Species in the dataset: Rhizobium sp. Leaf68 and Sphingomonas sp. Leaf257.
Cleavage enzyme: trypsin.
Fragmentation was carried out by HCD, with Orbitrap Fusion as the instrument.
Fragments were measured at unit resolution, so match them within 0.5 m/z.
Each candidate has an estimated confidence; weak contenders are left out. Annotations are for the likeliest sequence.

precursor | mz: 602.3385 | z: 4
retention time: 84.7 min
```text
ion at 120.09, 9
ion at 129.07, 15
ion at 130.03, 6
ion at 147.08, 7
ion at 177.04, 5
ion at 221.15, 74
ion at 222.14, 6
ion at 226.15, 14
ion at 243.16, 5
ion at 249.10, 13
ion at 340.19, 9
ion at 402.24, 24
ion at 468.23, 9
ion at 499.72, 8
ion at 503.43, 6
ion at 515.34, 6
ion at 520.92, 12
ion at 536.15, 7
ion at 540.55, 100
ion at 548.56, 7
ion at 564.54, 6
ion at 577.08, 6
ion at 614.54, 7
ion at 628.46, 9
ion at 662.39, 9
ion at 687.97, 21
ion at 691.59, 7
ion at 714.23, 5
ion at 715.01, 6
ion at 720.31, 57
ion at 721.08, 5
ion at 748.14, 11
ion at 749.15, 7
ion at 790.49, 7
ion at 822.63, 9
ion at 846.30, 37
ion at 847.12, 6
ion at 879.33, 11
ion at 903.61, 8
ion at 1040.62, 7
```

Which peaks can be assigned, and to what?
y1+ +K (147.08); y4+ +PSA (402.24); y5+ +L (515.34); y6+ +F (662.39); y7+ +Q (790.49); y8+ +L (903.61); y9+ +H (1040.62); y9++ (520.92); y12++ +NNI (691.59); y13++ +L (748.14); y15++ +PV (846.30); y19+++ (687.97); y20+++ +P (720.31); b2+ +TF (249.10); y1-H2O+ (129.07); a2+ (221.15); imm F (120.09)

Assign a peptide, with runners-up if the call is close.
TFPGANKPVLNNIHLQFLPSAK
Confidence in the match: firm
Lower-ranked matches: n/a

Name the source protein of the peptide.
Energy-dependent translational throttle protein EttA (ettA, A0A147J373, Sphingomonas sanguinis), residues 15 to 36.